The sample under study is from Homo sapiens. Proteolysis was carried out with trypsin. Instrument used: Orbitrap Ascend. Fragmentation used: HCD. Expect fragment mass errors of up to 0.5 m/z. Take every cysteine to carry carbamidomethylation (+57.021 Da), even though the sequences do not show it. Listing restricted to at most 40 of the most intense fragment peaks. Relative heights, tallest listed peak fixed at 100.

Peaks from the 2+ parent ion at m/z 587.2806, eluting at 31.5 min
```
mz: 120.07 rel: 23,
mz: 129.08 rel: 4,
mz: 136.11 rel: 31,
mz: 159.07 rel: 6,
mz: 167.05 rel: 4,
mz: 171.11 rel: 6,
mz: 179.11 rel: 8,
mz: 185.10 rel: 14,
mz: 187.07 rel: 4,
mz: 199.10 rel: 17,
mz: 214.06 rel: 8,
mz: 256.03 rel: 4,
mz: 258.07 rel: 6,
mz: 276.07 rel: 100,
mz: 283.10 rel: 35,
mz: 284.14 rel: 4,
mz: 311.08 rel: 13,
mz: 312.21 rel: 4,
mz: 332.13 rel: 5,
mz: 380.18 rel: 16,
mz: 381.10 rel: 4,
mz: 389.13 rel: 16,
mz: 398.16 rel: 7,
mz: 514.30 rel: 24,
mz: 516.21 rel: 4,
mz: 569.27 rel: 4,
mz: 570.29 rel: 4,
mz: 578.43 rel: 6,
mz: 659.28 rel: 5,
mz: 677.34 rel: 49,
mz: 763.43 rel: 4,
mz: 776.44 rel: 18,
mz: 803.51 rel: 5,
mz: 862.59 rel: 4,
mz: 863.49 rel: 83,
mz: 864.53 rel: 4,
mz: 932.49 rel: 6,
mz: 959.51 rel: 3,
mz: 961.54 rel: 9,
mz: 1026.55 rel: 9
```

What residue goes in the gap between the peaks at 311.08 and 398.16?
Delta = 87.08; match: serine (S) (residue mass 87.03).

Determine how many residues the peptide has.
The peptide has 10 residues.

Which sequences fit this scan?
{"FYSVYGSGQR[+10.0083]": "99%"}

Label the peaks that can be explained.
* 136.11 = immonium Y
* 167.05 = y1-H2O
* 185.10 = y1
* 283.10 = a2
* 311.08 = b2
* 380.18 = b3-H2O
* 381.10 = b3-H2O+i
* 389.13 = y7^2
* 398.16 = b3
* 514.30 = y5
* 578.43 = prec-H2O^2
* 659.28 = y6-H2O
* 677.34 = y6
* 776.44 = y7
* 863.49 = y8
* 864.53 = y8+i
* 961.54 = a9
* 1026.55 = y9